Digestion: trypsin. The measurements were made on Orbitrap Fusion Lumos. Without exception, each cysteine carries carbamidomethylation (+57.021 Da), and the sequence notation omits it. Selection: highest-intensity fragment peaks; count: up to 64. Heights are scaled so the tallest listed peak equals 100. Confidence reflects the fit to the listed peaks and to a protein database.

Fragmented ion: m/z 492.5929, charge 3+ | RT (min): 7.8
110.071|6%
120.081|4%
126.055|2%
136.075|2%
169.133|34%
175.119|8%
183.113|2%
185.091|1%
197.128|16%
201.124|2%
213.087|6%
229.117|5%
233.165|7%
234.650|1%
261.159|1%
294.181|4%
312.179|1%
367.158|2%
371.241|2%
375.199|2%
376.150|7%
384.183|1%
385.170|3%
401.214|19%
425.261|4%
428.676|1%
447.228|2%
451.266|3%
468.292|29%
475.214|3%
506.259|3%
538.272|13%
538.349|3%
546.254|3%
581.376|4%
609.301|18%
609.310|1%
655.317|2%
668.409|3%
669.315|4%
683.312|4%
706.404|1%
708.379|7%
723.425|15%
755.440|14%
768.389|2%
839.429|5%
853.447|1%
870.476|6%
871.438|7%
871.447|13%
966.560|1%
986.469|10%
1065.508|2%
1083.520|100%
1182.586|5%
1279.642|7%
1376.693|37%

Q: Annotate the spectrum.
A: y1 +R 175.119; y3 +PE 401.214; y4 +H 538.272; y5 +A 609.310; y6 +V 708.379; y7 +Y 871.438; y8 +D 986.469; y9 +P 1083.520; y10 +V 1182.586; y11 +P 1279.642; y12 +P 1376.693; b2 +VP 197.128; b3 +P 294.181; b7 768.389; y3-NH3 384.183; y9-H2O 1065.508; a2 169.133; int. PD-CO 185.091; int. PD 213.087; int. PDY 376.150; int. PPVPD 506.259; int. PDYVA 546.254; int. PDYVAH 683.312; Imm-H 110.071; Imm-Y 136.075

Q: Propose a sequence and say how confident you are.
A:
* VPPVPDYVAHPER (secure)
Likely also present: LDSSLPPVR (2+), giving b2 229.117; y3 371.241; y4 468.292; y5 581.376; y6 668.409; y7 755.440